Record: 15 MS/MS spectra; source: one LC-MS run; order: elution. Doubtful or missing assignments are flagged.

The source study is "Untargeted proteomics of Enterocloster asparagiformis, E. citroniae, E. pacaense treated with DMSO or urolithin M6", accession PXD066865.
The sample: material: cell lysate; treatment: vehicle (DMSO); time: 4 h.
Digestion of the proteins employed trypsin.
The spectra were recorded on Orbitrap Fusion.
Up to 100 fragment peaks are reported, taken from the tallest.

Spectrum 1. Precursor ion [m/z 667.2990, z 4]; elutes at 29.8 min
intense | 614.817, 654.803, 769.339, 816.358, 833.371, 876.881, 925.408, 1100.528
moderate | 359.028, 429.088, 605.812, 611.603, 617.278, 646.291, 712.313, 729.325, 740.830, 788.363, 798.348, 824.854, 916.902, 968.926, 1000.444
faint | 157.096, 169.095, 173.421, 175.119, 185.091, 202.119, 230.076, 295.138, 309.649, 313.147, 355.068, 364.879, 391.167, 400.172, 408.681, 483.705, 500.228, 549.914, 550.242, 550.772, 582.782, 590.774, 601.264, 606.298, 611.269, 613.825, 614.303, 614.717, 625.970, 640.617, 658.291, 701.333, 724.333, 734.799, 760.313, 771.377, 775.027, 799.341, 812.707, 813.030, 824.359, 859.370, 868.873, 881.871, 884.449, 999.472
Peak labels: y1 +R 175.119, y7 724.333, y11(2+) 590.774, y12(2+) +Q 654.803, y13(2+) +D 712.313, y14(2+) +G 740.830, y15(2+) +G 769.339, y16(2+) +Q 833.371, y17(2+) +S 876.881, y18(2+) +P 925.408, y18(3+) 617.278, y19(2+) +S 968.926, y19(3+) 646.291, y23(3+) 812.707, b2 +DN 230.076, b4 +NR 500.228, b5 +T 601.264, b6 +Q 729.325, b7 +S 816.358, b7(2+) 408.681, b9 +PS 1000.444, y16-H2O(2+) 824.359, y16-NH3(2+) 824.854, y18-NH3(2+) 916.902, b7-H2O 798.348, b7-NH3 799.341, b7-NH3(2+) 400.172, b14-NH3(2+) 734.799, a6 701.333, a7 788.363, int. SP-CO 157.096, int. SP 185.091
Shortlist:
1. DNNRTQSPSQGGDQGNREGGYQGSR with an M+1 precursor: 99%
Monoisotopic mass: 2664.1621 Da | Matched intensity: 61% | Taxon: Enterocloster citroniae

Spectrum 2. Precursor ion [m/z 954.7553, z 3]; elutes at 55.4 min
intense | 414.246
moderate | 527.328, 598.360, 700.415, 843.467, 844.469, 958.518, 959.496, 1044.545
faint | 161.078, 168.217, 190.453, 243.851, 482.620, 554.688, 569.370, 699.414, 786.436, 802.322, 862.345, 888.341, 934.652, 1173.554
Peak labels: y4 414.246, y5 +I 527.328, y6 +A 598.360, y7 +T 699.414, y8 +S 786.436, y9 +G 843.467, y11 +SN 1044.545, b9 802.322, y7 iso1 700.415, y9 iso1 844.469
Shortlist:
1. AASSDQAGNQSGNAENADESNGSTAIPAAR with an M+1 precursor: 85%
2. another sequence or form: 15%
Monoisotopic mass: 2860.2456 Da | Matched intensity: 71% | Taxon: [Clostridium] asparagiforme

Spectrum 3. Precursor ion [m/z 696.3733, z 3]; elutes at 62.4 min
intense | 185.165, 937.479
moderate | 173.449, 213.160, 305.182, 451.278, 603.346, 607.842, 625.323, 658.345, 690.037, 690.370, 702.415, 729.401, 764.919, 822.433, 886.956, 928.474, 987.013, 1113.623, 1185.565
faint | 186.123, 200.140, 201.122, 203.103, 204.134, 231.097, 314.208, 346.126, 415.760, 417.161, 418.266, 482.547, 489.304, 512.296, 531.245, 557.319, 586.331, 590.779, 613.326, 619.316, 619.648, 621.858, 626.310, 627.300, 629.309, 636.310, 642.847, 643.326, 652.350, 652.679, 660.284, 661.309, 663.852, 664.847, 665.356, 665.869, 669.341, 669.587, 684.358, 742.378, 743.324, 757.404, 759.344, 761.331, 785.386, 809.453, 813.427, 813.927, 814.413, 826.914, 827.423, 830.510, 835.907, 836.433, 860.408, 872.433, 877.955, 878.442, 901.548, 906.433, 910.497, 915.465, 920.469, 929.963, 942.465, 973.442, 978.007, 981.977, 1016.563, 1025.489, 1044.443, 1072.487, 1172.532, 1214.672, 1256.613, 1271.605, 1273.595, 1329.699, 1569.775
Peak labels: y2 +GK 204.134, y3 +T 305.182, y4 +L 418.266, y5 +A 489.304, y6 +N 603.346, y7 +V 702.415, y8 +K 830.510, y8(2+) 415.760, y9 +A 901.548, y9(2+) 451.278, y11 +PD 1113.623, y11(2+) 557.319, y12 +T 1214.672, y12(2+) 607.842, y13 +D 1329.699, y13(2+) 665.356, y14(2+) +K 729.401, y15(2+) +A 764.919, y16(2+) +D 822.433, y17(2+) +E 886.956, y18(2+) +T 937.479, y18(3+) 625.323, y19(2+) +V 987.013, y19(3+) 658.345, b2 +IV 213.160, b3 +T 314.208, b6 +EDA 629.309, b7 +K 757.404, b8 +D 872.433, b11 +TPD 1185.565, b12 +A 1256.613, b14(2+) +KV 742.378, y2-H2O 186.123, y4-NH3(2+) 201.122, y16-H2O(2+) 813.427, y16-NH3(2+) 813.927, y17-H2O(2+) 877.955, y17-NH3(2+) 878.442, y18-H2O(2+) 928.474, y19-H2O(2+) 978.007, a2 185.165, precursor-H2O(3+) 690.037, precursor-NH3(3+) 690.370, int. AK 200.140, int. TE-CO 203.103, int. TE 231.097, int. TED 346.126, int. TEDA 417.161
Shortlist:
1. IVTEDAKDTPDAKVNALTGK with an M+1 precursor: 99%
Monoisotopic mass: 2085.0954 Da | Matched intensity: 80%

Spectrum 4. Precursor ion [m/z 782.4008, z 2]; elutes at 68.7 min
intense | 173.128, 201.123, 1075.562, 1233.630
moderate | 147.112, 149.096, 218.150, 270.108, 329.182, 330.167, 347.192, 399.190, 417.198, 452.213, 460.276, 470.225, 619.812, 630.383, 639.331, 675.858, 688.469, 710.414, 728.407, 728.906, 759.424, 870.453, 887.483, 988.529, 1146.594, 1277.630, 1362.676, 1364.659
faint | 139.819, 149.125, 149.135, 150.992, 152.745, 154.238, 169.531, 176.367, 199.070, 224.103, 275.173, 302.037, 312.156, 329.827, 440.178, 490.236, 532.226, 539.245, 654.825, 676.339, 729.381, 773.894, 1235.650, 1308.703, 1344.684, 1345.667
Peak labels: y1 +K 147.112, y2 +A 218.150, y3 +E 347.192, y4 +L 460.276, y6 +GI 630.383, y7 +E 759.424, y8 +Q 887.483, y9 +T 988.529, y10 +S 1075.562, y11 +A 1146.594, y12 +S 1233.630, y13 +E 1362.676, b2 +TV 201.123, b3 +E 330.167, b4 +S 417.198, y3-H2O 329.182, y8-NH3 870.453, b3-H2O 312.156, b4-H2O 399.190, b5-H2O 470.225, a2 173.128
Shortlist:
1. TVESASTQEGILEAK with an M+1 precursor: 99%
Monoisotopic mass: 1561.7835 Da | Matched intensity: 68% | Taxon: Enterocloster citroniae

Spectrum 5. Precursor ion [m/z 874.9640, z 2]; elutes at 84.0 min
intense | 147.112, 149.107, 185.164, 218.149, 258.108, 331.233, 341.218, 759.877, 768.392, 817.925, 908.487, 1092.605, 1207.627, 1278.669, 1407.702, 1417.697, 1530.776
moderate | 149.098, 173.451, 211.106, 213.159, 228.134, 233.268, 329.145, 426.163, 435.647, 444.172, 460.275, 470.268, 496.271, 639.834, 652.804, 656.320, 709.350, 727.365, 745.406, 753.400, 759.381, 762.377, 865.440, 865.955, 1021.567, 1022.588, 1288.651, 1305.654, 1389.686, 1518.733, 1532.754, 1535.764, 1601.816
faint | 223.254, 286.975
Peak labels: y1 +K 147.112, y2 +A 218.149, y3 +I 331.233, y4 +E 460.275, y7 +YRE 908.487, y8 +I 1021.567, y9 +A 1092.605, y10 +D 1207.627, y11 +A 1278.669, y11(2+) 639.834, y12 +E 1407.702, y13 +Q 1535.764, y13(2+) 768.392, y14(2+) +V 817.925, b2 +IV 213.159, b3 +Q 341.218, b6 +EAD 656.320, b7 +A 727.365, b11 1288.651, b12 +E 1417.697, b12(2+) 709.350, b13 +I 1530.776, b14 +A 1601.816, y12-H2O 1389.686, y13-NH3 1518.733, y13-H2O(2+) 759.381, y13-NH3(2+) 759.877, a2 185.164, precursor-NH3(2+) 865.955, int. VQ 228.134, int. QE 258.108, int. QEA 329.145, int. QEAD 444.172
Shortlist:
1. IVQEADAIYREEIAK with an M+1 precursor: 99%
Monoisotopic mass: 1746.9152 Da | Matched intensity: 79% | Taxon: [Clostridium] asparagiforme

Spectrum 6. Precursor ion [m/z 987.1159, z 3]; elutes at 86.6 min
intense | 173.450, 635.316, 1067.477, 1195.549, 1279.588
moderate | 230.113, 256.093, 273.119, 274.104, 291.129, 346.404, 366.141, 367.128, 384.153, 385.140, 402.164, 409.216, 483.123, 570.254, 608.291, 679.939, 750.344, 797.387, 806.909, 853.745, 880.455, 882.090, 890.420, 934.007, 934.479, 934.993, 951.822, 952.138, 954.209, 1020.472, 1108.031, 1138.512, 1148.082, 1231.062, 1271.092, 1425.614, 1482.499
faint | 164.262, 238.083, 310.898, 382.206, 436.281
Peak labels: y3 +YAR 409.216, y5 +PE 635.316, y6 +D 750.344, y9 +PGY 1067.477, y10 +A 1138.512, y13 +TGE 1425.614, y23(2+) 1195.549, y24(2+) +A 1231.062, y25(2+) +P 1279.588, b3 +N(deam)GT 274.104, b4 +Q 402.164, b6 +PA 570.254, y25-NH3(2+) 1271.092, b3-H2O 256.093, b4-H2O 384.153, b4-NH3 385.140, int. TQ 230.113
Shortlist:
1. N(deam)GTQPAPADTVSSGHITGEAPGYDPEYAR: 90%
Monoisotopic mass: 2958.3268 Da | Matched intensity: 53% | Taxon: Enterocloster hominis

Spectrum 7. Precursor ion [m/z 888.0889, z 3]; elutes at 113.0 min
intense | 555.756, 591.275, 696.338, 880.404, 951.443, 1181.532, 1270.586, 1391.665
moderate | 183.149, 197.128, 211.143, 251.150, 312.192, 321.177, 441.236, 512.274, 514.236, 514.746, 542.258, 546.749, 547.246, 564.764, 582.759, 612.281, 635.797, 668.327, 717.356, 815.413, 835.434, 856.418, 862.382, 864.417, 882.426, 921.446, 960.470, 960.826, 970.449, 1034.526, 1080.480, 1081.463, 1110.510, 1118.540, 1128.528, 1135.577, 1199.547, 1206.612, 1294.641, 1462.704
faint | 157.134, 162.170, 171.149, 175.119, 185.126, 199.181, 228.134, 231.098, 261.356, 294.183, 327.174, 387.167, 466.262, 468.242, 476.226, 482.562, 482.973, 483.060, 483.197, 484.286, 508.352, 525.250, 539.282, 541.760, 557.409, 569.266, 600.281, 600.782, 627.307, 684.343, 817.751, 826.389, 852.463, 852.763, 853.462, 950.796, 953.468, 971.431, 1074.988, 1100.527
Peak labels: y3 +SSK 321.177, y4 +F 468.242, y5 +A 539.282, y6 +E 668.327, y8 +PD 880.404, y9 +A 951.443, y9(2+) 476.226, y10 +E 1080.480, y11 +T 1181.532, y11(2+) 591.275, y13 +PI 1391.665, y13(2+) 696.338, y14 +A 1462.704, b2 +HI 251.150, b4 +LC[+58.0055] 525.250, b5 +S 612.281, b8 +PFN 970.449, b9(2+) +G 514.236, b10 +T 1128.528, b10(2+) 564.764, b11 +A 1199.547, b11(2+) 600.281, b12 +A 1270.586, b12(2+) 635.797, y8-H2O 862.382, y11-NH3(2+) 582.759, b10-H2O 1110.510, b10-H2O(2+) 555.756, b17-H2O(2+) 882.426, int. PI-CO 183.149, int. PI 211.143, int. TE 231.098, int. PIT-H2O 294.183, int. PIT 312.192, int. PITE 441.236, int. PITEA 512.274, b11(2+) iso1 600.782
Shortlist:
1. HILC[+58.0055]SPFNGTAAPITEAPDEAFSSK with an M+1 precursor: 90%
Taxon: [Clostridium] asparagiforme

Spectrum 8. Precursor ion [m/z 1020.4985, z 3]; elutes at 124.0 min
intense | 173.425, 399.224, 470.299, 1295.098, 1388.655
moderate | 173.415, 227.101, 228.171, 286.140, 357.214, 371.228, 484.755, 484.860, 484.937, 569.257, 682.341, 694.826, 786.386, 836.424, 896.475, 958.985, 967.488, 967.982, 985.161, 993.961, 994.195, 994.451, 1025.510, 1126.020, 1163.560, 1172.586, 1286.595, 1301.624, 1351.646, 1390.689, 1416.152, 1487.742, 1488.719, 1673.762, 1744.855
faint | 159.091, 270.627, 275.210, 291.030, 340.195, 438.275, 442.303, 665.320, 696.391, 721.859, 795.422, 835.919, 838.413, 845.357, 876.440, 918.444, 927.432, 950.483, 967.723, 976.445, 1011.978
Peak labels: y2 +KK 275.210, y3 +Y 438.275, y5 +DE 682.341, y6 +L 795.422, y7 +T 896.475, y8 +E 1025.510, y9 +F 1172.586, y10 +E 1301.624, y11 +S 1388.655, y11(2+) 694.826, y12 +V 1487.742, y14 +GE 1673.762, y15 +A 1744.855, y22(2+) 1295.098, y23(2+) +I 1351.646, y24(2+) +E 1416.152, b2 +VK 228.171, b3 +E 357.214, b4 +I 470.299, b6 +PE 696.391, b13(2+) 721.859, b14(2+) +E 786.386, b15(2+) +V 835.919, y5-NH3 665.320, y22-NH3(2+) 1286.595, a4 442.303, int. PE 227.101, int. GEV 286.140, int. KEI 371.228, int. PELND 569.257, b15(2+) iso1 836.424
Shortlist:
1. VKEIPELNDEFAGEVSEFETLDEYKK with an M+1 precursor: 99%
Monoisotopic mass: 3057.4706 Da | Matched intensity: 55% | Taxon: [Clostridium] asparagiforme

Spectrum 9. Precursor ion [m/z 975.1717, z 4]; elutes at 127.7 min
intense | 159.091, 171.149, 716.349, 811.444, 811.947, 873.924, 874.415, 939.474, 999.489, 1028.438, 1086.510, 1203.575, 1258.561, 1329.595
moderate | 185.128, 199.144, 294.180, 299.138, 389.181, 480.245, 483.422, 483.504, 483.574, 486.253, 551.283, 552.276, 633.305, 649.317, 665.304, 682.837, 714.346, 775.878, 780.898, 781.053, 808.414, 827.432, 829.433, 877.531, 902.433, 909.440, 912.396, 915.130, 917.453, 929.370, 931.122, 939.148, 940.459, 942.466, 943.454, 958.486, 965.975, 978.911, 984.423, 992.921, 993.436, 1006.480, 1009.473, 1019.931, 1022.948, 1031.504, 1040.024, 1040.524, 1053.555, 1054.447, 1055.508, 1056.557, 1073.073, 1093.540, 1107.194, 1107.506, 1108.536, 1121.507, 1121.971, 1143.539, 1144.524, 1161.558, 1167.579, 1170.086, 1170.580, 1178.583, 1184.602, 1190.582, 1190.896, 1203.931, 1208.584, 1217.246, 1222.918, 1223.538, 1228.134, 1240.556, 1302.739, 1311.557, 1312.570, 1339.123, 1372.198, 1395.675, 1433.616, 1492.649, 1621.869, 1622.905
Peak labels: y2 +FK 294.180, y4 +GE 480.245, y5 +A 551.283, y6 +Y 714.346, y7 +L 827.432, y8 +D 942.466, y9 +G 999.489, y10 +S 1086.510, y11 +G 1143.539, y12 +D 1258.561, y13 +A 1329.595, y13(2+) 665.304, y14 +Y 1492.649, b2 +VV 199.144, b5 +SAE 486.253, b6 +Y 649.317, b12 1395.675, b17(2+) 992.921, b18(2+) +A 1028.438, y12-H2O 1240.556, y13-NH3 1312.570, y16-H2O(2+) 912.396, b18-NH3(2+) 1019.931, b22-NH3(2+) 1311.557, a2 171.149, imm. W 159.091
Shortlist:
1. VVSAEYLNDEKFDDDEDAWYYADGSGDLYAGEFK with an M+1 precursor: 99%
Monoisotopic mass: 3895.6537 Da | Matched intensity: 35% | Taxon: Enterocloster citroniae

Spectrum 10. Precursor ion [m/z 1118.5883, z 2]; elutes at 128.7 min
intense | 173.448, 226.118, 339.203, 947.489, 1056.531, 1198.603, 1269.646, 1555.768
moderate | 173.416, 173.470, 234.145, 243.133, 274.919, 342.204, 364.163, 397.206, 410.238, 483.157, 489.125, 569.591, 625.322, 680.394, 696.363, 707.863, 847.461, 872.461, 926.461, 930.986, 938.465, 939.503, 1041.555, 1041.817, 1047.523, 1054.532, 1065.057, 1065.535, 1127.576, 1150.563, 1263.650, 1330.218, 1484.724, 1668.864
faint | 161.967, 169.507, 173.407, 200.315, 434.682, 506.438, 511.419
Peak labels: y2 +SK 234.145, y3 +Y 397.206, y5 +DL 625.322, y9 1056.531, y10 +A 1127.576, y11 +A 1198.603, y12 +A 1269.646, y14 +SQ 1484.724, y15 +A 1555.768, y16 +I 1668.864, y18(2+) +PQ 947.489, b2 +IE 243.133, b3 +V 342.204, b6 +PQI 680.394, y18-H2O(2+) 938.465, int. PQ 226.118, int. PQI 339.203, int. PQIA 410.238
Shortlist:
1. IEVPQIASQAAAGQFVDLYSK with an M+1 precursor: 99%
Monoisotopic mass: 2234.1583 Da | Matched intensity: 54% | Taxon: [Clostridium] asparagiforme

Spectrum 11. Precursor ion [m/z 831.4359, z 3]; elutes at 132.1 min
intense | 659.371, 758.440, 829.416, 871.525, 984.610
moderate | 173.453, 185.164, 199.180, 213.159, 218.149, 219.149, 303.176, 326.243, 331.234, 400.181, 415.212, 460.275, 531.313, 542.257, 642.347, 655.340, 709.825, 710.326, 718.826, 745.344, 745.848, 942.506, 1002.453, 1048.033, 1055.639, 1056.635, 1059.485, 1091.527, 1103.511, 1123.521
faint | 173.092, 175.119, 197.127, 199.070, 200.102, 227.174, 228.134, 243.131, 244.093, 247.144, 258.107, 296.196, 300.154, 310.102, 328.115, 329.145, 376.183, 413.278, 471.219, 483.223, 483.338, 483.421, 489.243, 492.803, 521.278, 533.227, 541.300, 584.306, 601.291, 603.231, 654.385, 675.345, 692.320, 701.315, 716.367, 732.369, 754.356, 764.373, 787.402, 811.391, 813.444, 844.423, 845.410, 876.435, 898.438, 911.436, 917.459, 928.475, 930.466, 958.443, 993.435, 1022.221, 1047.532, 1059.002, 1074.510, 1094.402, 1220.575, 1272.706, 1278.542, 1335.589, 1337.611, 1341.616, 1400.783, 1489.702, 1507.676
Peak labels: y2 +AK 218.149, y3 +L 331.234, y4 +E 460.275, y5 +A 531.313, y6 +Q 659.371, y7 +V 758.440, y8 +L 871.525, y9 +I 984.610, y9(2+) 492.803, y10 +A 1055.639, y13 +EDT 1400.783, b2 +LV 213.159, b3 +I 326.243, b4 +S 413.278, b8 813.444, b9 +D 928.475, b10 +Y 1091.527, b11 +E 1220.575, b12 +D 1335.589, b14 +TA 1507.676, y6-NH3 642.347, b9-NH3 911.436, b10-NH3 1074.510, a2 185.164, int. TA 173.092, int. IL-CO 199.180, int. QA 200.102, int. IL 227.174, int. VQ 228.134, int. EL 243.131, int. QD 244.093, int. QAE 329.145, y10 iso1 1056.635
Shortlist:
1. LVISTGNQDYEDTAILVQAELAK with an M+1 precursor: 99%
Monoisotopic mass: 2490.2853 Da | Matched intensity: 46% | Taxon: [Clostridium] asparagiforme

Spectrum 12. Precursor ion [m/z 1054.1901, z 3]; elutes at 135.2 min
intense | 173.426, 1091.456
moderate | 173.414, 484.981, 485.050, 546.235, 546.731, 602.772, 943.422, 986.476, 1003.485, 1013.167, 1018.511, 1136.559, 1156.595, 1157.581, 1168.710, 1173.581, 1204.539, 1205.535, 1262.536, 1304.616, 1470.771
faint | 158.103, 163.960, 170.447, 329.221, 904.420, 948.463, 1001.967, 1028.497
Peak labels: y10 1091.456, y10(2+) 546.235, y11 +L 1204.539, y11(2+) 602.772, b9 904.420, b10 +V 1003.485, b12 +GL 1173.581, b15 +PVT 1470.771, b10-NH3 986.476, y11 iso1 1205.535
Shortlist:
1. FGGTVNAQEVGLPVTQSGLVLPC[+58.0055]GASGRWEA with an M+2 precursor: 55%
2. another sequence or form: 45%

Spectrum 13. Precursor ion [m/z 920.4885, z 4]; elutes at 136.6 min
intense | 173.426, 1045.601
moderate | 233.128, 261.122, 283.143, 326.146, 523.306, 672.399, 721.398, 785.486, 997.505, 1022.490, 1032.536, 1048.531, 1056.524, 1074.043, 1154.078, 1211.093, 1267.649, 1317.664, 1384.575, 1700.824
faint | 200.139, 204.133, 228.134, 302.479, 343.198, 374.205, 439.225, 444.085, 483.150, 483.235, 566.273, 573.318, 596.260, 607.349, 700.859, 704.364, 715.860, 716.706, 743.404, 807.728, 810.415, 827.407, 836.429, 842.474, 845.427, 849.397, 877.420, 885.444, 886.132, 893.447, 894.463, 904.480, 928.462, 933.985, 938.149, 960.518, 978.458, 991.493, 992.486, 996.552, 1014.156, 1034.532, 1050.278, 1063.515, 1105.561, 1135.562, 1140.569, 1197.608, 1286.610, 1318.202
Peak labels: y2 +GK 204.133, y7 672.399, y8 +I 785.486, y10 +PY 1045.601, y10(2+) 523.306, b12 1286.610, b20(2+) 1048.531, b22(2+) +PN 1154.078, b23(2+) +N 1211.093, b23(3+) 807.728, b24(2+) +L 1267.649, b24(3+) 845.427, a2 283.143, int. NL-CO 200.139, int. NL 228.134, int. PY-CO 233.128, int. PY 261.122, int. PNN 326.146, int. PYI 374.205
Shortlist:
1. YFNPIGAHESGLIGEDPKGIPNNLVPYIAQVAVGK with an M+1 precursor: 90%
Monoisotopic mass: 3676.9253 Da | Matched intensity: 46%

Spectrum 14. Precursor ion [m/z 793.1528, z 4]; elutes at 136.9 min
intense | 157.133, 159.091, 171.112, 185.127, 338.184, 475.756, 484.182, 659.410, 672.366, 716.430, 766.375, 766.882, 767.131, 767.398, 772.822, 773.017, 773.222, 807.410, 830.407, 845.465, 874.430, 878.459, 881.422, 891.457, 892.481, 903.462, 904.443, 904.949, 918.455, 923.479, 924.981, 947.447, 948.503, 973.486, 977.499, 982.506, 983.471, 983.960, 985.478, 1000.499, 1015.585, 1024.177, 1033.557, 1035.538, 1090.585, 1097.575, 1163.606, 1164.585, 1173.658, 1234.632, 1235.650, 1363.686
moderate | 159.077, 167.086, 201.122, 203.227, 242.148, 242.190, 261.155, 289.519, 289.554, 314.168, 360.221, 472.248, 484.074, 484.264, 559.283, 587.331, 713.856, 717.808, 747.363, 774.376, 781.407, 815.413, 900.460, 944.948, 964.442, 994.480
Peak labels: y4 472.248, y5 +S 559.283, y6 +L 672.366, y8 +YI 948.503, y9 +S 1035.538, y11 +GA 1163.606, y12 +A 1234.632, y13 +E 1363.686, y18(2+) 983.471, b2 +VA 171.112, b9 977.499, b10 +L 1090.585, b16(2+) 903.462, y16-H2O(2+) 881.422, b15-NH3(2+) 830.407, b18-H2O(2+) 994.480, imm. W 159.091
Shortlist:
1. VAGEEIQHILIGETWEEAGASYILSHTSK with an M+1 precursor: 90%
Monoisotopic mass: 3167.5775 Da | Matched intensity: 26% | Taxon: [Clostridium] asparagiforme

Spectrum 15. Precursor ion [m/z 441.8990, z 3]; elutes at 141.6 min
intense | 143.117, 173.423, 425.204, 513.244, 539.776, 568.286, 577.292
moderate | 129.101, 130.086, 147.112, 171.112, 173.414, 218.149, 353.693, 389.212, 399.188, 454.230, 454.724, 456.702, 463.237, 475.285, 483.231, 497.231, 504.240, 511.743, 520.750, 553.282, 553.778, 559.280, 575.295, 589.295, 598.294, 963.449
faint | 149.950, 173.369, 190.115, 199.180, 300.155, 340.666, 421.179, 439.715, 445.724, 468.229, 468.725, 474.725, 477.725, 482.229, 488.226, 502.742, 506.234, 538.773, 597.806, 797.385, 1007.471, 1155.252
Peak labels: y1 +K 147.112, y2 +A 218.149, y5 +GSI 475.285, y9(2+) 463.237, y10(2+) +D 520.750, y11(2+) +I 577.292, b2 +GI 171.112, y1-H2O 129.101, y1-NH3 130.086, y9-H2O(2+) 454.230, y9-NH3(2+) 454.724, y10-H2O(2+) 511.743, y11-H2O(2+) 568.286, a2 143.117, int. IDA 300.155
Shortlist:
1. GIIDAILDGSIAK + a calcium ion in place of two protons (+37.947 Da) (site open): 90%